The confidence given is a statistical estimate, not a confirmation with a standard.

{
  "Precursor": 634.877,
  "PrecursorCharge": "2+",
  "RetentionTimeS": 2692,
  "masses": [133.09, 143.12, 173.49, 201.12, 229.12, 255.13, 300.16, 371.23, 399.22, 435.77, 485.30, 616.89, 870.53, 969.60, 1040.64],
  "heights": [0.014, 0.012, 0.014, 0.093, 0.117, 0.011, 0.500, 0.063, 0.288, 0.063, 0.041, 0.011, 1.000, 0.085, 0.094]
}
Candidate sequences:
  DLAVPSELALLK | 90%
Formula: C58H101N13O18 | Bond coverage: 3 of 11 | Source protein: Galectin-3-binding protein (LGALS3BP, Q08380) | Protein positions: 312-323 | Measured neutral mass: 1267.739 Da | Order taken from the database: D1-L2, P5-K12
Peak identities: 870.53 y8 | 435.77 y8^2 | 969.60 y9 | 485.30 y9^2 | 1040.64 y10 | 229.12 b2 | 300.16 b3 | 399.22 b4 | 201.12 a2 | 371.23 a4

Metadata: Biological source: Homo sapiens. Experimental condition: strain: SH-SY5Y; material: conditioned culture medium (secretome); genotype: wild type; medium: serum-free RPMI. The protein sample was treated with trypsin for digestion. Fragment spectra were generated by HCD and measured on Orbitrap Fusion.